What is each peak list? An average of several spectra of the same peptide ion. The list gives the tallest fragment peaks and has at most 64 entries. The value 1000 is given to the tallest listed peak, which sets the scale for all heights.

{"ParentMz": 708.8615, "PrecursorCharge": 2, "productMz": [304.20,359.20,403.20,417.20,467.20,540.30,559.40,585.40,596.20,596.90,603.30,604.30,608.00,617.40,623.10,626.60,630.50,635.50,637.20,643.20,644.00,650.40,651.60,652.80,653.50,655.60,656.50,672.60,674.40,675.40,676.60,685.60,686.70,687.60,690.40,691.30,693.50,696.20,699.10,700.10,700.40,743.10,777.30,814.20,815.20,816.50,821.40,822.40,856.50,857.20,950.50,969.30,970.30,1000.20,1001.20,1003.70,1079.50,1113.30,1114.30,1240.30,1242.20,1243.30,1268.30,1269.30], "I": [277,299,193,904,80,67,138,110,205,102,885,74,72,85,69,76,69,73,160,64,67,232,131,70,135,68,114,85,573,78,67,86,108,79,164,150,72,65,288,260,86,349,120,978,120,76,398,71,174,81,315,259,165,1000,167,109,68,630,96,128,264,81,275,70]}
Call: Q[Gln->pyro-Glu]LLEEFAWLER
Probability correct: 99%
Lower-ranked matches: nothing close
Molecular formula: C67H97N15O19; Share of listed intensity explained: 58%; Cleavages seen: 9 of 10; From protein: Xaa-Pro aminopeptidase 2 (Xpnpep2, Q99MA2); Protein positions: 633-643; Stretches of unproven order: E10-R11
Fragment assignments: 304.20 y2, 417.20 y3, 603.30 y4, 674.40 y5, 821.40 y6, 950.50 y7, 1079.50 y8, 540.30 y8 2+, 596.90 y9 2+, 653.50 y10 2+, 467.20 b4, 596.20 b5, 743.10 b6, 814.20 b7, 1000.20 b8, 1113.30 b9, 604.30 y4 isotope, 675.40 y5 isotope, 815.20 b7 isotope, 822.40 y6 isotope, 1001.20 b8 isotope, 1114.30 b9 isotope

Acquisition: The sample derives from Rattus norvegicus. The technique used to fragment the peptides was CID. Expect fragment mass errors of up to 0.5 m/z.